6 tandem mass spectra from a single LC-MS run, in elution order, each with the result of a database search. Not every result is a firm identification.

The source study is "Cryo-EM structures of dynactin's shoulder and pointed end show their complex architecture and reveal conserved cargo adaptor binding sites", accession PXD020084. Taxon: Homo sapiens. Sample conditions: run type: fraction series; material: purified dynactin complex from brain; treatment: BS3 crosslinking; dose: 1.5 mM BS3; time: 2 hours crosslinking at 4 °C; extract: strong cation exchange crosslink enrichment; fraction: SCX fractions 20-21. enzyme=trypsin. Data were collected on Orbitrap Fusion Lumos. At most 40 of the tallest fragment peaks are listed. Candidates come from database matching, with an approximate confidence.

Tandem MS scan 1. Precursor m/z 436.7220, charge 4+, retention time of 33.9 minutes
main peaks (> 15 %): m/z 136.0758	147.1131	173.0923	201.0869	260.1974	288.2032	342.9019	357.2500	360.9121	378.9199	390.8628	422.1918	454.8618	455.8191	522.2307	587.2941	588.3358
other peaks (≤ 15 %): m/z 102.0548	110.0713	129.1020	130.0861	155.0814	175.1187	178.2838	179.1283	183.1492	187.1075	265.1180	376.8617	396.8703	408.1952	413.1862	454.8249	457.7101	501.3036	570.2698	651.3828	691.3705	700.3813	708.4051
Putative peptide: AEYADRHAELSGSPLK (0.99)
Formula: C75H118N22O26; Error: +0.1 ppm; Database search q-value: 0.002; From protein: Metastasis-associated protein MTA3 (MTA3, Q9BTC8); Residues: 507-522
Annotated peaks: 102.0548 [imm(E)], 110.0713 [imm(H)], 129.1020 [y1-H2O], 130.0861 [y1-NH3], 136.0758 [imm(Y)], 147.1131 [y1], 173.0923 [a2], 179.1283 [y3++], 201.0869 [b2], 260.1974 [y2], 357.2500 [y3], 413.1862 [b7-H2O++], 422.1918 [b7++], 457.7101 [b8++], 501.3036 [y5], 522.2307 [b9++], 588.3358 [y6]

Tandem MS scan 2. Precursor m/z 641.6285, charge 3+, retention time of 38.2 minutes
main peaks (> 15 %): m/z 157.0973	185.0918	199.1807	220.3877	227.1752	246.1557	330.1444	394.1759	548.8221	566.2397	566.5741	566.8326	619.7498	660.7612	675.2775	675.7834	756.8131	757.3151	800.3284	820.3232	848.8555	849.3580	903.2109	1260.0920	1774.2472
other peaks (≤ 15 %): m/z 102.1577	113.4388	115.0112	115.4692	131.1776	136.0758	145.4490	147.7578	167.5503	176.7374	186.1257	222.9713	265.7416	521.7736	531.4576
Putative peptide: LLPSYSAFSHSSHDSC[Carbamidomethyl]K (0.90)
Formula: C83H123N23O28S; Error: +0.4 ppm; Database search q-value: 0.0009; From protein: Isoform 2 of Protocadherin-1 (PCDH1, Q08174-2); Residues: 1187-1203
Annotated peaks: 136.0758 [imm(Y)], 199.1807 [a2], 227.1752 [b2], 394.1759 [y3], 566.2397 [y15+++], 566.5741 [y15+++ iso1], 675.2775 [y12++], 675.7834 [y12++ iso1], 756.8131 [y13++], 757.3151 [y13++ iso1], 800.3284 [y14++], 820.3232 [y7], 848.8555 [y15++], 849.3580 [y15++ iso1]

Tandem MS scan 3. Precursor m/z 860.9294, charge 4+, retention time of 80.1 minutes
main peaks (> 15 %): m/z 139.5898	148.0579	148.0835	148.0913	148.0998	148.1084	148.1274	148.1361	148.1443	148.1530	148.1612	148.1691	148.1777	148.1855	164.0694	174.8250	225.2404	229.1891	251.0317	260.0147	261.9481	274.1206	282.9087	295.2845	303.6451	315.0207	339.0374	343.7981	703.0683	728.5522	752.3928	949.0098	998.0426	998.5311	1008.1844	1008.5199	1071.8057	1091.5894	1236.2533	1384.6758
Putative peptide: unidentified

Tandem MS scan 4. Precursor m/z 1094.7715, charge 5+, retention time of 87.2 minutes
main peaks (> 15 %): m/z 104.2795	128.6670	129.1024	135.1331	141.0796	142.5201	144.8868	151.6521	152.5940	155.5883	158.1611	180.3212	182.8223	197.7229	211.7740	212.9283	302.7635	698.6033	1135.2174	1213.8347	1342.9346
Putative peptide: none found

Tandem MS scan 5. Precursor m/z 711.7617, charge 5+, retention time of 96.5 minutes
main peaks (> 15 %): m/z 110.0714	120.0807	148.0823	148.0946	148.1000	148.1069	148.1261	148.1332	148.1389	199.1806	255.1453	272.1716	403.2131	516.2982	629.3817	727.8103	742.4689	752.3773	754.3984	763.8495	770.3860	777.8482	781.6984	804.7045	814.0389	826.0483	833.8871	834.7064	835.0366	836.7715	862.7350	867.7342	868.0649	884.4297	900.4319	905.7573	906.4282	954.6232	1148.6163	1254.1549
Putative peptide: HM[Oxidation]SLLTAFMPDSFLRPGGDHDC[Carbamidomethyl]VLVLLLMPR (0.85)
Formula: C158H252N42O43S4; Error: +0.4 ppm; From protein: Dynactin subunit 1 (DCTN1, Q14203); Residues: 584-614
Annotated peaks: 110.0714 [imm(H)], 120.0807 [imm(F)], 255.1453 [y2-NH3], 272.1716 [y2], 403.2131 [y3], 516.2982 [y4], 629.3817 [y5], 742.4689 [y6], 752.3773 [b7-H2O], 770.3860 [b7], 834.7064 [b22+++], 835.0366 [b22+++ iso1], 867.7342 [b23+++], 868.0649 [b23+++ iso1], 954.6232 [y8], 1254.1549 [y22++]

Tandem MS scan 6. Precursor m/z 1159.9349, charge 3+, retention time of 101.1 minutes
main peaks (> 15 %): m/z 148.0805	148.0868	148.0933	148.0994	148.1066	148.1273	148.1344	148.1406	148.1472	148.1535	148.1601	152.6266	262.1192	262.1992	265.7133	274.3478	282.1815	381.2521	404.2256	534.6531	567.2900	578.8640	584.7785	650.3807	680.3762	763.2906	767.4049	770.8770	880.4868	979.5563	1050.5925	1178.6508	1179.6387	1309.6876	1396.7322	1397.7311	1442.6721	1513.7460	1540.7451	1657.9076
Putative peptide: ERAAEVFFETFNVPALFISMQAVLSLYATGR (0.90)
Formula: C161H245N39O45S; Error: +0.8 ppm; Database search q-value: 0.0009; From protein: Alpha-centractin (ACTR1A, P61163); Residues: 122-152
Annotated peaks: 282.1815 [internal PAL], 381.2521 [internal VPAL], 404.2256 [y4], 567.2900 [y5], 680.3762 [y6], 767.4049 [y7], 770.8770 [b13++], 880.4868 [y8], 979.5563 [y9], 1050.5925 [y10], 1178.6508 [y11], 1309.6876 [y12], 1396.7322 [y13], 1397.7311 [y13 iso1], 1540.7451 [b13]